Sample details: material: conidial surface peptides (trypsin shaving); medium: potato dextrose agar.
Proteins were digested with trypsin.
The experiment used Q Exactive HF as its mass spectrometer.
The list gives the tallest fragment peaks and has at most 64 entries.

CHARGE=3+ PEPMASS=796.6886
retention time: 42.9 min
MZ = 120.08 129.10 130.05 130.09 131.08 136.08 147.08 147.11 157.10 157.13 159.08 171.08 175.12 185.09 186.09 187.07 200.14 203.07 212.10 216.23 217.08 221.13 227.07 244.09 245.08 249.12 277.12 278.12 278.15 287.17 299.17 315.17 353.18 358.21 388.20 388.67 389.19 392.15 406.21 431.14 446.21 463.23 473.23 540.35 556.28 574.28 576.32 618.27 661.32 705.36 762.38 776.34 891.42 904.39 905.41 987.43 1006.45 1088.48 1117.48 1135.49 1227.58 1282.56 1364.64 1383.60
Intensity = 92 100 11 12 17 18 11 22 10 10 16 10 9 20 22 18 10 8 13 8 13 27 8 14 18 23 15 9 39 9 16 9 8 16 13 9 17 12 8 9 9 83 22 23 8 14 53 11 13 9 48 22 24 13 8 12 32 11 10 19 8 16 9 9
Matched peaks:
129.10 → y1-H2O
120.08 → imm. F
463.23 → y4
576.32 → y5
762.38 → y7
278.15 → y2
1006.45 → y9
221.13 → internal-TF-CO
891.42 → y8
249.12 → internal-TF
473.23 → b5
186.09 → internal-GQ
147.11 → y1
776.34 → b8
1135.49 → y10
245.08 → internal-ED
187.07 → internal-AD
131.08 → a2
389.19 → y3-NH3
358.21 → b4
159.08 → b2
1282.56 → y11
299.17 → internal-IGQ
277.12 → internal-FE
244.09 → internal-DQ
574.28 → b6
904.39 → b9
388.20 → y3-H2O
217.08 → internal-DT
661.32 → b7
987.43 → b10-H2O
392.15 → internal-FED
130.09 → y1-NH3
1088.48 → b11-H2O
200.14 → internal-AK
1117.48 → y10-H2O
446.21 → y8²⁺
431.14 → internal-EDEG
1383.60 → y12
287.17 → b3
705.36 → y6
315.17 → internal-KAD
388.67 → b8²⁺
556.28 → b6-H2O
353.18 → y6²⁺
227.07 → internal-ED-H2O
203.07 → internal-SD
406.21 → y3
Match: SAKADTSDQTTFEDEGEIGQMK
Chance of being right: 0.99
Elemental formula: C97H154N26O42S
Precursor error: +0.2 ppm
Explained intensity: 85%
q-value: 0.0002
Order taken from the database: S1-A2